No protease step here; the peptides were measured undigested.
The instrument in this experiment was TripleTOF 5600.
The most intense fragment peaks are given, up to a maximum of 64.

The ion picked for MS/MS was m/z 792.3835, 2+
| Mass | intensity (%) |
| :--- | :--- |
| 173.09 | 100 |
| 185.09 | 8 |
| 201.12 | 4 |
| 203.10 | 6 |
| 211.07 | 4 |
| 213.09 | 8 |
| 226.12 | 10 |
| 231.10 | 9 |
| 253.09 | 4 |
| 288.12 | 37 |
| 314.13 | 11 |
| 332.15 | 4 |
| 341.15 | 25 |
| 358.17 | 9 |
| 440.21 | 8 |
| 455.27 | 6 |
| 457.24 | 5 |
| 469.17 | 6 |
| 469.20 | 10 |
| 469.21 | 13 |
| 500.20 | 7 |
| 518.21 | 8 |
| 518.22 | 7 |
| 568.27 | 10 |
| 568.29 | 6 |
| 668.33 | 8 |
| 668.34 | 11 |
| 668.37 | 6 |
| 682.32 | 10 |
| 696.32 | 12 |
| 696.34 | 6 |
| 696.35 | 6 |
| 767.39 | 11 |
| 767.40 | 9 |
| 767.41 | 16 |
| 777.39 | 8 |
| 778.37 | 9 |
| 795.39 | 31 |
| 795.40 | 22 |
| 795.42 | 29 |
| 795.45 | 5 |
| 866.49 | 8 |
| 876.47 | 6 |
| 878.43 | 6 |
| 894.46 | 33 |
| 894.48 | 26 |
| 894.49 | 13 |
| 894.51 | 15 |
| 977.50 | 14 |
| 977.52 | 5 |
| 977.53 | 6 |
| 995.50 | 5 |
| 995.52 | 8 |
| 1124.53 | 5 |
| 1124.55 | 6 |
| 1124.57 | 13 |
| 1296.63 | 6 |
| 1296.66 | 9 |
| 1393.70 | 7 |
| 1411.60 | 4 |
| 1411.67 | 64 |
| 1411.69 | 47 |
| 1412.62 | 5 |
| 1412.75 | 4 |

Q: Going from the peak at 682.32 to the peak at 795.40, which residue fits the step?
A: A gap of 113.08 fits leucine or isoleucine (L/I), residue mass 113.08.

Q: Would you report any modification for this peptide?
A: No, none.

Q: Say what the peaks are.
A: 173.09 y2, 185.09 int(DP-CO), 201.12 int(VT), 203.10 int(TE-CO), 213.09 int(DP), 226.12 int(PQ), 231.10 int(TE), 288.12 y3, 332.15 int(TET), 341.15 y4-H2O, 440.21 b4, 568.27 b5, 682.32 b7, 767.40 a8, 777.39 b8-H2O, 778.37 b8-NH3, 795.40 b8, 876.47 b9-H2O, 894.46 b9, 977.50 b10-H2O, 995.52 b10, 1124.55 b11, 1296.63 b13, 1411.67 b14

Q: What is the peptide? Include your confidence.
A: VPQDQGGLVTETADPG
Chance of being right: 0.99
Could also be: none found

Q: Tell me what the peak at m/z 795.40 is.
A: For m/z 795.40, the assignment is b8: the first 8 residues (VPQDQGGL), charge 1+.

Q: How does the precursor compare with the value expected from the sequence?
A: Error +3.1 ppm vs. calculated m/z 792.3810.